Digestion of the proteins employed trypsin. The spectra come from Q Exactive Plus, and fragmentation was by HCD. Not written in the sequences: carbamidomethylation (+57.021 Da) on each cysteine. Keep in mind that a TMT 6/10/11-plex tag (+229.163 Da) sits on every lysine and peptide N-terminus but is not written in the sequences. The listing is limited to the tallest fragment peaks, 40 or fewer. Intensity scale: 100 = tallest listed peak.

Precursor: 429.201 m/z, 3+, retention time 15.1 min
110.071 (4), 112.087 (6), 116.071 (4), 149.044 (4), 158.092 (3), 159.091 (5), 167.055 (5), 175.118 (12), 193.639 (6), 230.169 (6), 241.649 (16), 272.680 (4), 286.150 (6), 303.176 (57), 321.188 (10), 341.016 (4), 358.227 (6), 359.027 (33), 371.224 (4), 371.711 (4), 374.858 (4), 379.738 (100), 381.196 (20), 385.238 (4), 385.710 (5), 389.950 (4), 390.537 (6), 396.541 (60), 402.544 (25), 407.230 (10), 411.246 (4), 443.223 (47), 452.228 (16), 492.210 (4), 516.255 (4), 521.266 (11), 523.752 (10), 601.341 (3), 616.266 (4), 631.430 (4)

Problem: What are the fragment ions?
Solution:
y1 +R 175.118
y2 +Q 303.176
b1^2+ +R 193.639
b5^2+ 492.210
y1-NH3 158.092
y2-NH3 286.150
y5-H3PO4 616.266
b3-H3PO4^2+ 321.188
b4-H3PO4^2+ 385.710
b5-H3PO4^2+ 443.223
parent-H3PO4^3+ 396.541
imm R-NH3 112.087
imm W 159.091
whole tag 230.169

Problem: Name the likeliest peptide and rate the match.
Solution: RWS[Phospho]EDQR, 99%

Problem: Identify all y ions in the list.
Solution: y1 and y2.